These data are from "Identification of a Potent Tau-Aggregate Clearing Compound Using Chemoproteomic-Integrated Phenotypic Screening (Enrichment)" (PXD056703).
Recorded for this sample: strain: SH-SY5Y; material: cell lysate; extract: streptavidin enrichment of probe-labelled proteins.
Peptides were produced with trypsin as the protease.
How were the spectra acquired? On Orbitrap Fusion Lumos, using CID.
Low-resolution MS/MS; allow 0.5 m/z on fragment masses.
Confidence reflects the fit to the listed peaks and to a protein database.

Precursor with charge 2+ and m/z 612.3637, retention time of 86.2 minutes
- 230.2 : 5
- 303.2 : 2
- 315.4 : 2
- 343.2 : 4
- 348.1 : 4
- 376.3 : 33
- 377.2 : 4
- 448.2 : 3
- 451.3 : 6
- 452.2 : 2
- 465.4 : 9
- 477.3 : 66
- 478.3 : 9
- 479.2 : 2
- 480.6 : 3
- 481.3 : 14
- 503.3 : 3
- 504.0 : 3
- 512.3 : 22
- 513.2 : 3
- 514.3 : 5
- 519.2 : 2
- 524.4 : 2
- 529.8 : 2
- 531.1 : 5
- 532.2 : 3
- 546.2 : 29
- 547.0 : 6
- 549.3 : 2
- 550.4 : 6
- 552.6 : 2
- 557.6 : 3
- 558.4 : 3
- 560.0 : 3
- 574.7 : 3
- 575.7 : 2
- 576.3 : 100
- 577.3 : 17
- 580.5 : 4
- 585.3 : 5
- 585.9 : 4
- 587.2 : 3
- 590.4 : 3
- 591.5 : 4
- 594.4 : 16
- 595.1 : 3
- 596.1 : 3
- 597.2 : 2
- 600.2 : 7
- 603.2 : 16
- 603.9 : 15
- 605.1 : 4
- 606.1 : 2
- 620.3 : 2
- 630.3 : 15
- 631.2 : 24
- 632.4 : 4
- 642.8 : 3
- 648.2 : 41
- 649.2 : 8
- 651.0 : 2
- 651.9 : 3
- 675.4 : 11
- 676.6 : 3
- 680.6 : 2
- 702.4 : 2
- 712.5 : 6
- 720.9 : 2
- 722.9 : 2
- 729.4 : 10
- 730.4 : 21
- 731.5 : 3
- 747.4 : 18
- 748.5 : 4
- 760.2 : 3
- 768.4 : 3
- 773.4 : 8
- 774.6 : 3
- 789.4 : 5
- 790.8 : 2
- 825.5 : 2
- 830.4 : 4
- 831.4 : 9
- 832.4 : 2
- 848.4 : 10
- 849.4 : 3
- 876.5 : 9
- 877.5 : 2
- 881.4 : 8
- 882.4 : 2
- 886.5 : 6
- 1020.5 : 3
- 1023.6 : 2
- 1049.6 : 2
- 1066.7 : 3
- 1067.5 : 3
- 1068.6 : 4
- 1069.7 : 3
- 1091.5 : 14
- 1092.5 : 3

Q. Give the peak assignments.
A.
b3 348.1
y1 376.3
y1 isotope 377.2
y2 477.3
y2 isotope 478.3
y7^2+ 512.3
b5-H2O 531.1
b5 549.3
y3 576.3
y3 isotope 577.3
prec-H2O^2+ 603.2
a6 620.3
b6-H2O 630.3
b6-NH3 631.2
b6-NH3 isotope 632.4
b6 648.2
b6 isotope 649.2
y4 675.4
y4 isotope 676.6
b7-H2O 729.4
b7-NH3 730.4
b7-NH3 isotope 731.5
b7 747.4
b7 isotope 748.5
y5 789.4
b8-H2O 830.4
b8-NH3 831.4
b8-NH3 isotope 832.4
b8 848.4
b8 isotope 849.4
y6 876.5
y6 isotope 877.5
y7 1023.6

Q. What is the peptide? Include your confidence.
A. SLFSNVVTK[TMT6plex] - 0.99

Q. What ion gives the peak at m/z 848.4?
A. m/z 848.4 corresponds to b8, i.e. the first 8 residues (SLFSNVVT), charge 1+.

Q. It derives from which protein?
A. Bifunctional purine biosynthesis protein ATIC (ATIC, P31939), residues 398 to 406.